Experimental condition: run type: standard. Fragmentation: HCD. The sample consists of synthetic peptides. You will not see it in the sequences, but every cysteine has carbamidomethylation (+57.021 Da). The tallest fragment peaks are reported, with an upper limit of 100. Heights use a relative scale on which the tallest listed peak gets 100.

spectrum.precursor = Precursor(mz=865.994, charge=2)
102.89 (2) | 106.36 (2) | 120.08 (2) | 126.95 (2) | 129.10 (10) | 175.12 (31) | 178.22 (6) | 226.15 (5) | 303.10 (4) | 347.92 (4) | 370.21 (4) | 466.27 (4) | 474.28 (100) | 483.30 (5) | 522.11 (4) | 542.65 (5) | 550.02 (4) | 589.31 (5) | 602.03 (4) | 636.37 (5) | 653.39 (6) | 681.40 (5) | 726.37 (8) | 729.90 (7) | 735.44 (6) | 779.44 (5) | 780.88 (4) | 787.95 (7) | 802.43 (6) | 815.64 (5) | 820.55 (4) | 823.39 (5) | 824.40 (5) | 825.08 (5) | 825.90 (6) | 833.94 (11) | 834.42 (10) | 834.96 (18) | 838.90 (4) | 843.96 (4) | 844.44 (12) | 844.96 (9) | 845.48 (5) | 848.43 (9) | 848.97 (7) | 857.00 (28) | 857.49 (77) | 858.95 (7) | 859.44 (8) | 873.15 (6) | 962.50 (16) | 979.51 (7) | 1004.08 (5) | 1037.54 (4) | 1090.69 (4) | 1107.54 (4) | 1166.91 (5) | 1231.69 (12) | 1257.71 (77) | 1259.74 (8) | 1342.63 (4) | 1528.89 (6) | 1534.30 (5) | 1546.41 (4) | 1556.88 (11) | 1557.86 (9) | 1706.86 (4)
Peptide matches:
1. GVVNLGLVPRHDWLR (prob. 0.99)
Calculated mass: 1729.9740 Da | Matched intensity: 64% | Observed mass: 1729.973 Da | Order not fixed by the main ion series: G1-V2, V3-N4, G6-L7, P9-R10, W13-L14
Matched peaks:
  474.28 y3
  857.49 precursor-NH3++
  1257.71 b12
  175.12 y1
  857.00 precursor-H2O++
  962.50 y7-NH3
  1231.69 y10-NH3
  1556.88 b14
  129.10 a2
  1557.86 y13-NH3
  726.37 y5
  979.51 y7
  729.90 y12-NH3++
  787.95 y13++
  735.44 b8-NH3
  653.39 b7
  636.37 b7-NH3
  779.44 y13-NH3++
  589.31 y4
  681.40 y11++
  483.30 b5
  466.27 b5-NH3
  370.21 b4